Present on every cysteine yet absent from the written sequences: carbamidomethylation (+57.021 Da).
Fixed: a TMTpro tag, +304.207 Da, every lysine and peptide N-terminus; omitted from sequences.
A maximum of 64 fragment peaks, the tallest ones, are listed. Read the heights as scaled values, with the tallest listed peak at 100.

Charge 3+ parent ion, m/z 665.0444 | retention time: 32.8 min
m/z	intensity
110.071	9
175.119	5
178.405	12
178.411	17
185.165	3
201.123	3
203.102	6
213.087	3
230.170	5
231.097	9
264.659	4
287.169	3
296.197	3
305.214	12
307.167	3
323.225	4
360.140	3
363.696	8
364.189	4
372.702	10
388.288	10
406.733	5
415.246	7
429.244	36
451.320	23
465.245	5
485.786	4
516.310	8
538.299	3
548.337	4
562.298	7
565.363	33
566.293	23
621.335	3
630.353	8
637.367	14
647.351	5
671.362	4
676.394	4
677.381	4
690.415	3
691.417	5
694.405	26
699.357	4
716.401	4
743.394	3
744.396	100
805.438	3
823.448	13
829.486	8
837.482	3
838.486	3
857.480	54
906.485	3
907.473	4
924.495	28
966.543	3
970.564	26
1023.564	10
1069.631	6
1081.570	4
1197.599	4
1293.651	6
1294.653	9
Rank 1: PNGGNILVTEENK
Reliability: 0.99
Elemental formula: C74[13C]14H147N19[15N]4O28; Precursor mass error: -1.2 ppm; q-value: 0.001; From protein: E3 ubiquitin-protein ligase Itchy homolog (ITCH, Q96J02); Precursor neutral mass: 1992.111 Da
Peaks accounted for:
110.071	9	?
175.119	5	?
178.405	12	?
178.411	17	?
185.165	3	?
201.123	3	int. VT
203.102	6	int. TE-CO
213.087	3	int. TE-H2O
230.170	5	?
231.097	9	int. TE
264.659	4	?
287.169	3	?
296.197	3	?
305.214	12	intact tag
307.167	3	?
323.225	4	?
360.140	3	int. TEE
363.696	8	?
364.189	4	?
372.702	10	?
388.288	10	?
406.733	5	?
415.246	7	?
429.244	36	?
451.320	23	y1
465.245	5	?
485.786	4	?
516.310	8	b2
538.299	3	?
548.337	4	y2-NH3
562.298	7	?
565.363	33	y2
566.293	23	?
621.335	3	?
630.353	8	b4
637.367	14	?
647.351	5	?
671.362	4	?
676.394	4	y3-H2O
677.381	4	y3-NH3
690.415	3	?
691.417	5	?
694.405	26	y3
699.357	4	?
716.401	4	a5
743.394	3	?
744.396	100	b5
805.438	3	y4-H2O
823.448	13	y4
829.486	8	a6
837.482	3	?
838.486	3	?
857.480	54	b6
906.485	3	y5-H2O
907.473	4	y5-NH3
924.495	28	y5
966.543	3	?
970.564	26	b7
1023.564	10	y6
1069.631	6	b8
1081.570	4	?
1197.599	4	?
1293.651	6	?
1294.653	9	?

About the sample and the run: The origin of the sample is Homo sapiens. Recorded for this sample: strain: HCT116; material: cell lysate; extract: soluble fraction after 48-58 °C heat gradient; multiplexed treatments: water control, O-acetyl-ADP-ribose, ADP-ribose, nicotinamide, NAD, AMP (1 mM each). Enzyme: trypsin. Mass spectrometer Orbitrap Fusion Lumos, fragmentation HCD.